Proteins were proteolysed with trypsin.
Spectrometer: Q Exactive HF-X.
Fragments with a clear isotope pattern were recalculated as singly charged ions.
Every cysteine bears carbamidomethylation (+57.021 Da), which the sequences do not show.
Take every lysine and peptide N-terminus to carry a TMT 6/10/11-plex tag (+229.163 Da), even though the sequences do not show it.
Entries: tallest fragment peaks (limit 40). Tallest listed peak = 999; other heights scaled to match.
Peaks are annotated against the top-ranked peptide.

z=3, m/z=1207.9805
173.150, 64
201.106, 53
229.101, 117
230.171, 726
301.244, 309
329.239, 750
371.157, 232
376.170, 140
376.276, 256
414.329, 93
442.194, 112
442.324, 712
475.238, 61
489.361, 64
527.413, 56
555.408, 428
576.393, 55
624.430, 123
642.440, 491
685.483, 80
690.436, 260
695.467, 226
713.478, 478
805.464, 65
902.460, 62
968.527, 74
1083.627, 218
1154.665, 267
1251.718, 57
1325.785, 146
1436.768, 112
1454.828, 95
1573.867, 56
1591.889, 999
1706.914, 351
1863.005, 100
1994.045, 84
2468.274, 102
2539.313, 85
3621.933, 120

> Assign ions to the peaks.
ion	m/z
y1	376.276
y2	489.361
y3	576.393
y4	690.436
y5	805.464
y6	968.527
y7	1325.785
y8	1454.828
y9	1591.889
y10	1706.914
y12	1863.005
y13	1994.045
y17	2468.274
y18	2539.313
b1	329.239
b2	442.324
b3	555.408
b4	642.440
b5	713.478
b9	1083.627
b10	1154.665
b11	1251.718
y9-H2O	1573.867
b4-H2O	624.430
b5-H2O	695.467
a1	301.244
a2	414.329
a3	527.413
a5	685.483
precursor	3621.933
PM-CO internal	201.106
PM internal	229.101
PSAD internal	371.157
PMF internal	376.170
PSADA internal	442.194
PMFV internal	475.238
intact tag	230.171

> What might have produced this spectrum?
VIISAPSADAPMFVMGVN(+0.98)HEKYDNSLK - very strong

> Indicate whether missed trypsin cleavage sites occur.
1 missed: after K21.

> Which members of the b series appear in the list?
b1, b2, b3, b4, b5, b9, b10 and b11.

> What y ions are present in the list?
y1, y2, y3, y4, y5, y6, y7, y8, y9, y10, y12, y13, y17 and y18.